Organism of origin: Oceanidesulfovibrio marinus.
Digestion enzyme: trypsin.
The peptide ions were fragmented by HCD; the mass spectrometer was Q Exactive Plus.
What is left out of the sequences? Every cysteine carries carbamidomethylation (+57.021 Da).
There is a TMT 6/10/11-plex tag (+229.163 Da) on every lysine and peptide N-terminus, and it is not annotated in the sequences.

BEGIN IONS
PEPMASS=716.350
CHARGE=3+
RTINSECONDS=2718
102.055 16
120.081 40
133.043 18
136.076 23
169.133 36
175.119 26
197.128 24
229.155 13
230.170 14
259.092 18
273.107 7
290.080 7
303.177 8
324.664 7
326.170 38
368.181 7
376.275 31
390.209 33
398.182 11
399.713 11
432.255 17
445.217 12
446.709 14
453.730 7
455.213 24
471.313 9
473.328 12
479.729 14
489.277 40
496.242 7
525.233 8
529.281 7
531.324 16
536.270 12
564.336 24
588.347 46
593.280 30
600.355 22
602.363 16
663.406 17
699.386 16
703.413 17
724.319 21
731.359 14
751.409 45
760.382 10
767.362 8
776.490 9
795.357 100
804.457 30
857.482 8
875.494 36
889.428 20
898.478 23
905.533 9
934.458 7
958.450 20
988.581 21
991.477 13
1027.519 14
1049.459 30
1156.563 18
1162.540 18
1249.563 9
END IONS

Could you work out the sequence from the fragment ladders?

Precursor record: m/z 716.350 | charge 3+ | neutral mass 2146.028 Da.

With water plus a proton (19.018) as the starting point, the y ladder from the C-terminus reads:
y1 175.119: +156.101 = R
y2 303.177: +128.058 = Q
y3 390.209: +87.032 = S
y4 489.277: +99.068 = V
y5 588.347: +99.070 = V
y6 751.409: +163.062 = Y
y7 898.478: +147.069 = F
y8 1027.519: +129.041 = E
y9 1156.563: +129.044 = E
Spacing between the final y ion and MH+: 990.47 = a gap that this step does not resolve

Beginning at a proton (1.007), read the b ions from the N-terminus:
b 593.280: +592.273 = a gap that this step does not resolve
b 724.319: +131.039 = M
b 795.357: +71.038 = A
b 991.477: +196.120 = a gap that may be P + V (this step gives no order)
b 1249.563: +258.086 = maybe E + E

So far the sequence reads {592.273}MA{196.120}EEFYVVSQR, with masses in place of the unread parts.

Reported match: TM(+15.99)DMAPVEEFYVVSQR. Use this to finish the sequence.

- (+229.16)-TM(+15.99)D: calculated 592.273, observed 592.273
- PV: calculated 196.121, observed 196.120
Whole peptide: calculated 2146.028 Da, measured 2146.028.

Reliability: confident
Identified fragments:
y1 +R: 175.119
y2 +Q: 303.177
y3 +S: 390.209
y4 +V: 489.277
y5 +V: 588.347
y6 +Y: 751.409
y7 +F: 898.478
y8 +E: 1027.519
y9 +E: 1156.563
b3 +TM(+15.99)D: 593.280
b4 +M: 724.319
b5 +A: 795.357
b7 +PV: 991.477
b9 +EE: 1249.563
b3-CH4SO: 529.281
b5-CH4SO: 731.359
a5: 767.362
internal PVE: 326.170
internal PVEE: 455.213
immonium E: 102.055
immonium F: 120.081
immonium Y: 136.076
tag ion: 230.170